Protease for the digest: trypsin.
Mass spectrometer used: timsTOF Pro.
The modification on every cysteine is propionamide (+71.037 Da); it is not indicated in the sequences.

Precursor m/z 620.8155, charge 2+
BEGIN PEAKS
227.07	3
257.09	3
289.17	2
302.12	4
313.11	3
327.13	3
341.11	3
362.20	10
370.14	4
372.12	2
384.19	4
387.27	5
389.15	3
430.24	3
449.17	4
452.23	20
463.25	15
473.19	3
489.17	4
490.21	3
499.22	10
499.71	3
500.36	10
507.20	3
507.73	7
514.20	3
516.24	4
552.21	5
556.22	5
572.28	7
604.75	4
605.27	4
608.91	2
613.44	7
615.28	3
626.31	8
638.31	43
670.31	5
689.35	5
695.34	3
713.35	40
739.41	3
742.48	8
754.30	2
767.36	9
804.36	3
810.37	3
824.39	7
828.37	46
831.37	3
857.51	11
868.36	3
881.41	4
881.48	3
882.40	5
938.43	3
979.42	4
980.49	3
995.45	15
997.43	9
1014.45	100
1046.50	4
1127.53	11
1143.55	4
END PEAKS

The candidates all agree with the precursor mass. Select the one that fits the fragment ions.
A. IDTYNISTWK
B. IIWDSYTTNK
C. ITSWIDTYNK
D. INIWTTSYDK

B fits best.

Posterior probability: 99%
Peak identities: 362.20 y3, 463.25 y4, 626.31 y5, 713.35 y6, 828.37 y7, 1014.45 y8, 507.73 y8^2, 1127.53 y9, 695.34 y6-18, 810.37 y7-18, 997.43 y8-17, 499.22 y8-17^2, 389.15 int WDS